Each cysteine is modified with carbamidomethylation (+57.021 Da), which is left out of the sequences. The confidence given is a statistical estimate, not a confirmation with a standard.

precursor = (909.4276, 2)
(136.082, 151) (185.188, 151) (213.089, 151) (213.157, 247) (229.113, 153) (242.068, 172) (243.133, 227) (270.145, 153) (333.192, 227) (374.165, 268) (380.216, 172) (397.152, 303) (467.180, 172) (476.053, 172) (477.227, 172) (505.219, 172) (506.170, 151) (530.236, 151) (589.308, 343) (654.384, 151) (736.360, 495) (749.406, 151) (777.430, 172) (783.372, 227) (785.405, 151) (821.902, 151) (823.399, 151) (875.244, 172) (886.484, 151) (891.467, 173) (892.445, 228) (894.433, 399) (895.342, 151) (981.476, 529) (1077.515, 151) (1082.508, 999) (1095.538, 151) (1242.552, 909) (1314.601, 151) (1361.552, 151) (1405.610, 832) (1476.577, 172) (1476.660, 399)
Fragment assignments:
  213.157 b2
  243.133 int. IE
  333.192 y3
  589.308 y5
  736.360 y6
  823.399 y7
  894.433 y8
  981.476 y9
  1082.508 y10
  1242.552 y11
  1405.610 y12
  1476.660 y13
Best candidate: VIEAYCTSASFQQGTR
Assignment confidence: secure, 99%
Other candidates: none
PTMs: only the fixed ones
Chemical formula: C77H120N22O27S
Theoretical neutral mass: 1816.8414 Da
Explained intensity: 52%
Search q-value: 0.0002

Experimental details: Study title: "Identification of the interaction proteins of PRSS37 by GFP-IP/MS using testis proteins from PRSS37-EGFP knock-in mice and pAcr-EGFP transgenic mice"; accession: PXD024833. The sample was taken from Mus musculus. Sample conditions: material: testis; genotype: PRSS37-EGFP knock-in heterozygous; extract: anti-GFP immunoprecipitation. The peptides come from proteins digested with trypsin. These spectra were measured on TripleTOF 5600.